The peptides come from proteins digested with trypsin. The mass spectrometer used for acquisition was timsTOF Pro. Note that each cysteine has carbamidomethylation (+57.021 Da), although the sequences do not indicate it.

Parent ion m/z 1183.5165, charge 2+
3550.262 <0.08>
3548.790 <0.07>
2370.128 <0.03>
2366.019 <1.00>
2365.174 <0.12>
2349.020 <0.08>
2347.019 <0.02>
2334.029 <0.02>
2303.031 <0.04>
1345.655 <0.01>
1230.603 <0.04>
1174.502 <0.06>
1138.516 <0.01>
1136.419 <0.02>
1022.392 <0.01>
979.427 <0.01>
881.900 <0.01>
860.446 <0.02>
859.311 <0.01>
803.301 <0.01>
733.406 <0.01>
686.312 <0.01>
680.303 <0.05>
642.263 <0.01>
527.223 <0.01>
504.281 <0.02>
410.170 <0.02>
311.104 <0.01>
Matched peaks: {"y5": 504.281, "y8 +ENL": 860.446, "y11 +PSW": 1230.603, "b2 +M[Oxidation]Y": 311.104, "b3 +V": 410.170, "b5 +TM": 642.263, "b7 +CG": 859.311, "b8 +Y": 1022.392, "b9 +N": 1136.419, "precursor-18^2+": 1174.502, "precursor": 2366.019}
Match: M[Oxidation]YVTMCGYNPSWENLSAAQK
Probability correct: 90%
PTMs: oxidation on M1 | Chemical formula: C102H152N26O33S3 | Theoretical neutral mass: 2365.0177 Da | Intensity explained: 67% | Bonds covered: 8 of 19 | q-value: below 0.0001